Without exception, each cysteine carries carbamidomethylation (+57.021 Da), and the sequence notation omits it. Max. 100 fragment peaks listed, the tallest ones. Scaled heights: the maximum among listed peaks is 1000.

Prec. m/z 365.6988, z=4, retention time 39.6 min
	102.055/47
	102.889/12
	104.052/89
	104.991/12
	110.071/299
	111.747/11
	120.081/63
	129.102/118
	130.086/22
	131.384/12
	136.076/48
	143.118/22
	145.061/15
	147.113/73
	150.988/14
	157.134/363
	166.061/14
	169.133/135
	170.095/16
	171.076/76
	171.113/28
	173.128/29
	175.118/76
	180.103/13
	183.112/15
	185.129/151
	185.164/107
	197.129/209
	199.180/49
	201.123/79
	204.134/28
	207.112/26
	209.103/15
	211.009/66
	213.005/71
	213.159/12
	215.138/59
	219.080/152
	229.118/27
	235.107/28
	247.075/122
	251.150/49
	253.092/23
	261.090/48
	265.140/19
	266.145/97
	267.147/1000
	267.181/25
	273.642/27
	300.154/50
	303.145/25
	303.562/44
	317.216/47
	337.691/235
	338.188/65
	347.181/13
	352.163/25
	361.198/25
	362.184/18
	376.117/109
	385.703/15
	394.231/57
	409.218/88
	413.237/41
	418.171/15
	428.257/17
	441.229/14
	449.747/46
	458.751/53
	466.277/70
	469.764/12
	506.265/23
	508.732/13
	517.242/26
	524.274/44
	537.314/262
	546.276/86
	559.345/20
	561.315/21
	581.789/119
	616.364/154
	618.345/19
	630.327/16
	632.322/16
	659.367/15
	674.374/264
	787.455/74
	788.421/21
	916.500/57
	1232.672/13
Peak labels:
157.134  a2
110.071  imm(H)
674.374  y5
537.314  y4
337.691  y5(2+)
185.129  b2
581.789  y9(2+)
129.102  y1-H2O
376.117  internal DME
104.052  imm(M)
787.455  y6
147.113  y1
466.277  y3
916.500  y7
394.231  y6(2+)
458.751  y7(2+)
300.154  internal ALD
136.076  imm(Y)
102.055  imm(E)
449.747  y7-H2O(2+)
524.274  y8(2+)
413.237  b4
361.198  precursor-H2O(4+)
130.086  y1-NH3
Best hit: LALDMEIHAYRK (very high, 99%)
Modifications: none
Monoisotopic mass: 1458.7653 Da
Precursor error: +0.5 ppm
Share of listed intensity explained: 42%
Protein match: Prelamin-A/C (LMNA, P02545)
Protein positions: 367-378
Species: Homo sapiens
Order taken from the database: L1-A2, Y10-R11

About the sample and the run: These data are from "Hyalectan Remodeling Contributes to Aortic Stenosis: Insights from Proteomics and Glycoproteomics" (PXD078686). Source species: Homo sapiens. Conditions of this sample: material: aortic valve leaflet; extract: 4 M guanidine hydrochloride extract (core matrisome), deglycosylated. The peptides come from proteins digested with trypsin. Acquisition: HCD on Q Exactive HF.